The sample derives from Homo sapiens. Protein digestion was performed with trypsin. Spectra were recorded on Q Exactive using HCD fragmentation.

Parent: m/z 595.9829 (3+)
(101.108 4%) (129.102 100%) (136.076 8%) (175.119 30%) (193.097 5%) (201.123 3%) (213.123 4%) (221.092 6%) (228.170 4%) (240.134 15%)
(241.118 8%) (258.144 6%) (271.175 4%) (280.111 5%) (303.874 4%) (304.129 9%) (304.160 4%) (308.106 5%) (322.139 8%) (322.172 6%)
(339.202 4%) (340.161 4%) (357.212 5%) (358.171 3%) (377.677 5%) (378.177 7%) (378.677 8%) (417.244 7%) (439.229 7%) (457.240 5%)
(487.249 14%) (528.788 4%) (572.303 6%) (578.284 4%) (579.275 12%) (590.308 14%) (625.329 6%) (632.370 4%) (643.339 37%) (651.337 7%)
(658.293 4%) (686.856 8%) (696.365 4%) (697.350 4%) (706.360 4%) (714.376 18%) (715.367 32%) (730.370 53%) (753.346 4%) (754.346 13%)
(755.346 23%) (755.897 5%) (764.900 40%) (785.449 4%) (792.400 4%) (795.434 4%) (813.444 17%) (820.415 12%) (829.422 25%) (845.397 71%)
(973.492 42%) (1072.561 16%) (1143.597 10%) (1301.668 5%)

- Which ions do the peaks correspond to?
  101.108,a1
175.119,y1
228.170,internal VK
240.134,b2-18
241.118,b2-17
258.144,b2
304.160,y2
322.172,b7^2
339.202,b3-18
357.212,b3
417.244,y3
487.249,y8^2
528.788,b11^2
572.303,b12^2
590.308,precursor-17^3
625.329,b7-18
643.339,b7
651.337,y12^2
686.856,y13^2
696.365,b8-18
697.350,b8-17
706.360,y14-18^2
714.376,b8
715.367,y14^2
730.370,y6
755.897,y15-18^2
764.900,y15^2
785.449,a9
795.434,b9-18
813.444,b9
820.415,y16-18^2
829.422,y16^2
845.397,y7
973.492,y8
1072.561,y9
1143.597,b12
1301.668,y12

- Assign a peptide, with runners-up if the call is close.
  {"KEVGAGTAVKDSPEIER": 0.99}

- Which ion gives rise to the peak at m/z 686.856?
  Peak at m/z 686.856, assigned y13^2: the last 13 residues (AGTAVKDSPEIER), charge 2+.

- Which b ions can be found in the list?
  b2, b3, b7, b8, b9, b11 and b12.

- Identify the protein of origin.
  Nebulette (NEBL, O76041), residues 597 to 613.

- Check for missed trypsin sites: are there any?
  missed=2; after K1 and K10.